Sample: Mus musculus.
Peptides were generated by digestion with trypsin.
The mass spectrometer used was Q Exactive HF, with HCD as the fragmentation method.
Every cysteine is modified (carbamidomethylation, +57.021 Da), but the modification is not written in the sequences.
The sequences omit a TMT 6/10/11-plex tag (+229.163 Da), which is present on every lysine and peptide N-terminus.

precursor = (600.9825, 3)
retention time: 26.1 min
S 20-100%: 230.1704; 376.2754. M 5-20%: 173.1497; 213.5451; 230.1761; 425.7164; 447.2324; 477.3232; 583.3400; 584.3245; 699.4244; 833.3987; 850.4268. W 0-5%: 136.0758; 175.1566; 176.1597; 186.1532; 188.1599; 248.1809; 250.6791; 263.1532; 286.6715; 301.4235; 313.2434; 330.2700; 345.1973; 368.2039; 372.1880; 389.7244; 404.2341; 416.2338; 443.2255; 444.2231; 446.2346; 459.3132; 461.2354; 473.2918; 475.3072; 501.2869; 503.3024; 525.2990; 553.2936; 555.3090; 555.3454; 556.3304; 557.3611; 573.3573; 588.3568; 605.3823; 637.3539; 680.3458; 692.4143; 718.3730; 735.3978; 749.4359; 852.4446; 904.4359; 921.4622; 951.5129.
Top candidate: ARDYDAMGSQTK, near certain, 99%
Mods: only the fixed ones | Formula: C70[13C]8H127N19[15N]2O25S | Theoretical neutral mass: 1799.9242 Da | Intensity explained: 61% | Bonds covered: 9 of 11 | Protein match: RuvB-like 2 (Ruvbl2, Q9WTM5) | Residues: 212-223 | Organism: Mus musculus | Measured neutral mass: 1799.926 Da | Order not shown by the fragments: A1-D3
Fragment matches: 376.28 is y1, 477.32 is y2, 605.38 is y3, 692.41 is y4, 749.44 is y5, 951.51 is y7, 286.67 is b3^2, 735.40 is b4, 368.20 is b4^2, 850.43 is b5, 425.72 is b5^2, 921.46 is b6, 461.24 is b6^2, 459.31 is y2-H2O, 588.36 is y3-NH3, 555.31 is b3-NH3, 718.37 is b4-NH3, 833.40 is b5-NH3, 904.44 is b6-NH3, 136.08 is imm. Y, 230.17 is whole tag